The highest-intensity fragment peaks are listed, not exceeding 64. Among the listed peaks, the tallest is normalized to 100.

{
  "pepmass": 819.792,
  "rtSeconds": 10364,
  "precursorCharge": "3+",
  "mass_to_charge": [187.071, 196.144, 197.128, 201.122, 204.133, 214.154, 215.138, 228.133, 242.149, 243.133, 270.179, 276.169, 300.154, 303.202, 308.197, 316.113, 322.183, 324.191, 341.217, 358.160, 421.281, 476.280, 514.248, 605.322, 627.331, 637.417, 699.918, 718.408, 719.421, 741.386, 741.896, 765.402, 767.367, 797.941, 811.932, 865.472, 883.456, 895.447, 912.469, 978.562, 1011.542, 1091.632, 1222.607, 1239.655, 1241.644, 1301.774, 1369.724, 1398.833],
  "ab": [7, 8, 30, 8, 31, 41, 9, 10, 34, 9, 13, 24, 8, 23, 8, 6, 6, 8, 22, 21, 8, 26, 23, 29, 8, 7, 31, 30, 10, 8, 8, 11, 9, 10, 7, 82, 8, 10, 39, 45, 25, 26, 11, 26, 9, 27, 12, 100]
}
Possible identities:
* QLVQEGEFKPPIIIFLESITR, 0.90
Modifications: none | Molecular formula: C115H185N27O32 | Calculated mass: 2456.3679 Da | Matched intensity: 66% | Cleavages seen: 12 of 20 | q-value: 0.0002 | Protein: ATP-dependent RNA helicase ROK1 (ROK1, P45818) | Taxon: Saccharomyces cerevisiae | Measured neutral mass: 2456.354 Da | Order not fixed by the main ion series: Q1-L2, Q4-K9, S18-I19, T20-R21
Interpreted peaks: [(276.169, "y2"), (476.280, "y4"), (605.322, "y5"), (718.408, "y6"), (865.472, "y7"), (978.562, "y8"), (1091.632, "y9"), (1301.774, "y11"), (1398.833, "y12"), (699.918, "y12++"), (242.149, "b2"), (341.217, "b3"), (627.331, "b11++"), (324.191, "b3-NH3"), (767.367, "b7-NH3"), (214.154, "a2"), (187.071, "int(EG)"), (197.128, "int(IT-H2O)"), (201.122, "int(SI)"), (215.138, "int(IT)"), (228.133, "int(VQ)"), (243.133, "int(LE)"), (308.197, "int(PPI)"), (316.113, "int(EGE)"), (421.281, "int(PPII)")]

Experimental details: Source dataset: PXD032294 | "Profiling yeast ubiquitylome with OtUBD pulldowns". Sample from Saccharomyces cerevisiae. Recorded for this sample: material: whole cell lysate, affinity pulldown eluate; medium: YPD; time: mid-exponential phase. Cleavage enzyme: trypsin. Instrument = Q Exactive.